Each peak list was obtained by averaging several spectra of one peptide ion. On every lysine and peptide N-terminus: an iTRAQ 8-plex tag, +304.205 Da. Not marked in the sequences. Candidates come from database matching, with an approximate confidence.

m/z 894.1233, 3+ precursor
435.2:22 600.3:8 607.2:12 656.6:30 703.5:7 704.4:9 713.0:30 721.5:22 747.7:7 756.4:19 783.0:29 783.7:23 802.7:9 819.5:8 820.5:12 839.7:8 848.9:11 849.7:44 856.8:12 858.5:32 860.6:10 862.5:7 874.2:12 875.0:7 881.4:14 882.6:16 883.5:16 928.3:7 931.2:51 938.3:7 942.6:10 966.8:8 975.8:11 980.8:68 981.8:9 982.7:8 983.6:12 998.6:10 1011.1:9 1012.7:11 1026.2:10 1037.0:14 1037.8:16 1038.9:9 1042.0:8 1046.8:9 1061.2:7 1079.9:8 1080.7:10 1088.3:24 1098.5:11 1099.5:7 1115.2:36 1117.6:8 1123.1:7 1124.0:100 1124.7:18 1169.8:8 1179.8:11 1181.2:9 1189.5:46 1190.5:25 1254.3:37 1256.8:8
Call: HNITADIELISADYVNTAMER
Posterior probability: 99%
Lower-ranked matches: none in contention
Modified residues: only the fixed ones
Elemental formula: C108[13C]7H186N31[15N]O39S
Monoisotopic mass: 2679.3481 Da
Intensity explained: 52%
Residues whose order the peaks leave open: H1-L9, E20-R21
Marked peaks:
y3 435.2
y5 607.2
b9(2+) 656.6
y6-H2O 703.5
b10(2+) 713.0
y6 721.5
b11-H2O(2+) 747.7
b11(2+) 756.4
b12-H2O(2+) 783.0
y7 820.5
b13(2+) 849.7
b14(2+) 931.2
b15(2+) 980.8
y8 983.6
b16(2+) 1037.8
b17(2+) 1088.3
y9 1098.5
y9 13C 1099.5
b18(2+) 1124.0
b19(2+) 1189.5
y11 1256.8

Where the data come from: Organism: Arabidopsis thaliana. Dissociation method: CID. Expect fragment mass errors of up to 0.5 m/z.